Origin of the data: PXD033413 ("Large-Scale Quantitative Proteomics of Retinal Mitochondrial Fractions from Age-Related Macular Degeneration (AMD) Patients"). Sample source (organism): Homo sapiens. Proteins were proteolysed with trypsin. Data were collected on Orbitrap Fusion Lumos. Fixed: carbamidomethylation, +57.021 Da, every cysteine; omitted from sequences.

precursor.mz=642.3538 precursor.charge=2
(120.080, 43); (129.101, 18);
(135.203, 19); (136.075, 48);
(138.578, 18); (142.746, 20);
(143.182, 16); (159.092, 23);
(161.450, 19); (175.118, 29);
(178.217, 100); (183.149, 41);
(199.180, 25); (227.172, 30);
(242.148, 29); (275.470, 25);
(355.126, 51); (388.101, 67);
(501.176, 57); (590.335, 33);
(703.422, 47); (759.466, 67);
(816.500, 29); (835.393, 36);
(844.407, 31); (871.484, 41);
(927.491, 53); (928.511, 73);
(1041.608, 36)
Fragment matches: y(6) = 590.335 | y(7) +I = 703.422 | y(8) +L = 816.500 | b(3) +[Gln->pyro-Glu]-QQD = 355.126 | y(1)-H2O = 129.101
Proposed peptide: [Gln->pyro-Glu]-QQDLLIAALGMK 90%
Modifications: cyclisation to pyroglutamate on the N-terminus; Chemical formula: C57H98N14O17S; Precursor mass error: -1.9 ppm; Matched intensity: 16%; Bonds covered: 4 of 11; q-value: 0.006; Species: Homo sapiens; Neutral mass: 1282.693 Da; Residues the ladder does not order: Q1-D3, A7-K12